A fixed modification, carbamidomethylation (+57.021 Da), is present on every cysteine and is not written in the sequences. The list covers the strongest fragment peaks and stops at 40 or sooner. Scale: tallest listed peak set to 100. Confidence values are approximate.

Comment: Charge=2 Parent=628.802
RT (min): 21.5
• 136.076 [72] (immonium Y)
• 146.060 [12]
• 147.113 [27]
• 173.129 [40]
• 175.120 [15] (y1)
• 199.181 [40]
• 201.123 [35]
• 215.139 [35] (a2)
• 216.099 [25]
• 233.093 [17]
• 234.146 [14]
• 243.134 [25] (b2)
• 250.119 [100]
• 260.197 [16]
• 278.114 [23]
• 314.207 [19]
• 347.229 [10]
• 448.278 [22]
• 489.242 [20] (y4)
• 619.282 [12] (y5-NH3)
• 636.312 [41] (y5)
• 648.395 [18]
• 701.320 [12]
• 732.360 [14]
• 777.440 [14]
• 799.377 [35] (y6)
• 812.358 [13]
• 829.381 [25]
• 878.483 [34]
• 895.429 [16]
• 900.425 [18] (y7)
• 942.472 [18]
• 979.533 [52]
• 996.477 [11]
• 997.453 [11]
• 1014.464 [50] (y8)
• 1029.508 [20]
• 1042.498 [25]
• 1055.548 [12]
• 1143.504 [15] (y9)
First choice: IENTYFANER (99%)
Elemental formula: C55H81N15O19 | Monoisotopic mass: 1255.5833 Da | Intensity explained: 33% | Bond coverage: 7 of 9 | Neutral mass: 1255.589 Da | Order taken from the database: A7-E9
Probable co-eluting peptide: NYTTETVTLSK (2+), giving y1 at 147.113, y2 at 234.146, b2 at 278.114, y3 at 347.229, y4 at 448.278, y6 at 648.395, y7 at 777.440, y8 at 878.483, y9 at 979.533

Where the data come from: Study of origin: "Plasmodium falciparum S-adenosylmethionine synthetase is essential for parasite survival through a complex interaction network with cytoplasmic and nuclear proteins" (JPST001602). Sample conditions: organism: Plasmodium falciparum; strain: NF54; extract: streptavidin pull-down of biotinylated proteins; method: nanoLC-MS/MS Orbitrap Exploris 480 DDA positive mode. Protein digestion was performed with trypsin. Ion dissociation was performed by HCD.